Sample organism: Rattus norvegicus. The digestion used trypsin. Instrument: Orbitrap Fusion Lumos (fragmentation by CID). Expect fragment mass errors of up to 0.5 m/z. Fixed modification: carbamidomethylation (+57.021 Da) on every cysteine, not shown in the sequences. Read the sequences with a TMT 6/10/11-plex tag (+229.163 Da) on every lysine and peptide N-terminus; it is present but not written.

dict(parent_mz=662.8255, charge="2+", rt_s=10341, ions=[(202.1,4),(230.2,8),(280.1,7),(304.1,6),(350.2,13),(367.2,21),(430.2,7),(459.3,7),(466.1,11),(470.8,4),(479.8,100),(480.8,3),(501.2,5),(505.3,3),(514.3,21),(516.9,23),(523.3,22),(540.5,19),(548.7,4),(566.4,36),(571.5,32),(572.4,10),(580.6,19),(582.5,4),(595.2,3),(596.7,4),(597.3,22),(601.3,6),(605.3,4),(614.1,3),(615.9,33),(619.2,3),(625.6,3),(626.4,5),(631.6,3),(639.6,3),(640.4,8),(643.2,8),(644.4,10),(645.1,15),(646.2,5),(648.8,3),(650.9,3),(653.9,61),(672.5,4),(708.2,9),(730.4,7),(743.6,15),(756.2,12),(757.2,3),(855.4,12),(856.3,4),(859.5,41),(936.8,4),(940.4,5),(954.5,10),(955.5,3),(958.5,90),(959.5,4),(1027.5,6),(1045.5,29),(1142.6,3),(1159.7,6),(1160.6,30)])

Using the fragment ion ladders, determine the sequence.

In neutral form, the 2+ precursor at m/z 662.8255 has a mass of 1323.636 Da.

y ions in order from the C-terminus, measured from water plus a proton (19.018):
y2 280.1: +261.1 = a gap (could be C(+57.02) + T, or F + N, or M(+15.99) + N, in either order)
y3 367.2: +87.1 = S
y4 466.1: +98.9 = V
y5 595.2: +129.1 = E
What remains between the final y ion and the whole peptide (MH+)? 729.4 = a gap that this step does not resolve

b-ion series, N-terminus onward, starting at 1.007 (a proton):
b ion 601.3: +600.3 = a gap that this step does not resolve
b ion 730.4: +129.1 = E
b ion 859.5: +129.1 = E
b ion 958.5: +99.0 = V
b ion 1045.5: +87.0 = S
b ion 1159.7: +114.2 = N
What remains between the final b ion and the whole peptide (MH+, less water)? 146.9 = F

That gives <600.3>EEVSNF; these steps do not settle the rest.

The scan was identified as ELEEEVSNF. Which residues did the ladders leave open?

[TMT6plex]-ELE accounts for the 600.3 gap (calc. 600.332).
Its calculated mass is 1323.640 Da, and the precursor gives 1323.636.

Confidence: secure
Peak identities: 280.1 (y2), 350.2 (y3-NH3), 367.2 (y3), 466.1 (y4), 595.2 (y5), 601.3 (b3), 653.9 (prec-H2O 2+), 730.4 (b4), 859.5 (b5), 940.4 (b6-H2O), 958.5 (b6), 959.5 (b6 isotope), 1027.5 (b7-H2O), 1045.5 (b7), 1142.6 (b8-NH3), 1159.7 (b8)